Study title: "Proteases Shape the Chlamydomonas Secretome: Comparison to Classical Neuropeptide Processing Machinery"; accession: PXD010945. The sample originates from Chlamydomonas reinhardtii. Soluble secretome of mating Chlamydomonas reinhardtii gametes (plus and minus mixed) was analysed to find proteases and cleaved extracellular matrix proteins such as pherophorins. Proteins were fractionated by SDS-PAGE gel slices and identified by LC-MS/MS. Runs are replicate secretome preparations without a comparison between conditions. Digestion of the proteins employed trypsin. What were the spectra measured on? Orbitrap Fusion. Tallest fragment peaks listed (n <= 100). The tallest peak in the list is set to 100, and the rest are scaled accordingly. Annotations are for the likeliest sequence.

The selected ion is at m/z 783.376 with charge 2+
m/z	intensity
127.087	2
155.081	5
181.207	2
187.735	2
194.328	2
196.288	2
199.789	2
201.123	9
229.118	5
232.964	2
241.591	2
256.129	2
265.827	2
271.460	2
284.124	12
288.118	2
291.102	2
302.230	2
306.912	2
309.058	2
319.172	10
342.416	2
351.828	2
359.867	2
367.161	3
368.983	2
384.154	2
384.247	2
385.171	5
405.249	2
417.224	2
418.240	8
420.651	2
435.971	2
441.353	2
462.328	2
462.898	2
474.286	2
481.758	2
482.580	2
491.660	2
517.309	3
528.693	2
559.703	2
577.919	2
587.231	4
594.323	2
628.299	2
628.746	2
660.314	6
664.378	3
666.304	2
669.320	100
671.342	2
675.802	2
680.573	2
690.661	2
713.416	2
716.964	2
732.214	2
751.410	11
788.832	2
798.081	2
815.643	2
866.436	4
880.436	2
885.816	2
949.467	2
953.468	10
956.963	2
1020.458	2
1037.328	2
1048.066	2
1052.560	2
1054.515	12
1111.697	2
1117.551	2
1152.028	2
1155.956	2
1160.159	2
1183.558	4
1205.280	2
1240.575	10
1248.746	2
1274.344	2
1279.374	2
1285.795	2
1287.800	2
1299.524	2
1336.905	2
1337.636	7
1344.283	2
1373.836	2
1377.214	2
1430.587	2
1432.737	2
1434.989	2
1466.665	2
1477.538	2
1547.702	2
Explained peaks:
- 319.172: y3 +SGR
- 418.240: y4 +V
- 517.309: y5 +V
- 664.378: y6 +F
- 751.410: y7 +S
- 866.436: y8 +D
- 953.468: y9 +S
- 1054.515: y10 +T
- 1183.558: y11 +E
- 1240.575: y12 +G
- 1337.636: y13 +P
- 669.320: y13^2
- 1466.665: y14 +E
- 229.118: b2 +VE
- 660.314: y13-H2O^2
- 201.123: a2
- 127.087: int PG-CO
- 155.081: int PG
- 284.124: int EPG
- 288.118: int GET
- 385.171: int PGET
- 587.231: int PGETSD
Proposed sequence: VEPGETSDSFVVSGR - 0.99
Modifications: none
Elemental formula: C66H104N18O26
Theoretical neutral mass: 1564.7369 Da
Bonds covered: 12 of 14
Protein: Elongation factor Tu, chloroplastic (CHLRE_07g335200v5, A8JCK3)
Organism: Chlamydomonas reinhardtii
Measured neutral mass: 1564.737 Da